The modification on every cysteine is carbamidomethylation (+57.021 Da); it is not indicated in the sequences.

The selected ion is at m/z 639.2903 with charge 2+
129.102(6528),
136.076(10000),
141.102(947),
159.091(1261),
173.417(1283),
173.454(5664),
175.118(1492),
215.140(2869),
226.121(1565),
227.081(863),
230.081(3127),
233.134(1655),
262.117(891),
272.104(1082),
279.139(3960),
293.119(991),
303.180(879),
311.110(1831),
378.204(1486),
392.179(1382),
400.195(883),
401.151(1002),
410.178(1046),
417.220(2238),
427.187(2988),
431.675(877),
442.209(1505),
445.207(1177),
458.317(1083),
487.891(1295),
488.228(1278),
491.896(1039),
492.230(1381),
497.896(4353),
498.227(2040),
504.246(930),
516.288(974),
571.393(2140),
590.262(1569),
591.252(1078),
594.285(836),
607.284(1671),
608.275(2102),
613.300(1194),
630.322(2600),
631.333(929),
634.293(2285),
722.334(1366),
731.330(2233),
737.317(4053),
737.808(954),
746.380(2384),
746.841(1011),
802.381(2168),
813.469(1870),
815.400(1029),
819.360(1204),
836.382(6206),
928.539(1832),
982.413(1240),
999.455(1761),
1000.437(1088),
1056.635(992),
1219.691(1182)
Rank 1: DSNKYEVYM[Oxidation]L
ID confidence: almost certain, 99%
Elemental formula: C56H84N12O20S; Mass error: +1.2 ppm; Intensity explained: 35%; Protein's organism: Fusobacterium nucleatum; Neutral mass: 1276.566 Da; Peptide ends: one end was not made by the enzyme
Annotated peaks: 136.076: imm Y; 215.140: y2-CH4SO; 279.139: y2; 378.204: y3-CH4SO; 410.178: b7-NH3²⁺; 427.187: b4-H2O; 442.209: y3; 445.207: b4; 590.262: b5-H2O; 591.252: b5-NH3; 608.275: b5; 737.317: b6; 819.360: b7-NH3; 836.382: b7; 982.413: b8-NH3; 999.455: b8

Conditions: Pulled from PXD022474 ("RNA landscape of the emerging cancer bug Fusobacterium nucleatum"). Species: Fusobacterium nucleatum subsp. nucleatum ATCC 23726. The study maps the RNA landscape of Fusobacterium nucleatum and tests the regulatory sRNA FoxI by proteomics. Total protein or outer membrane fractions were analysed from bacteria carrying an empty vector, a FoxI overexpression plasmid, or a plasmid expressing the mutant FoxI-3C, with a gel region of interest analysed. Experimental condition: strain: ATCC 23726. The digest was prepared with trypsin. Instrument: Orbitrap Fusion (fragmentation by HCD).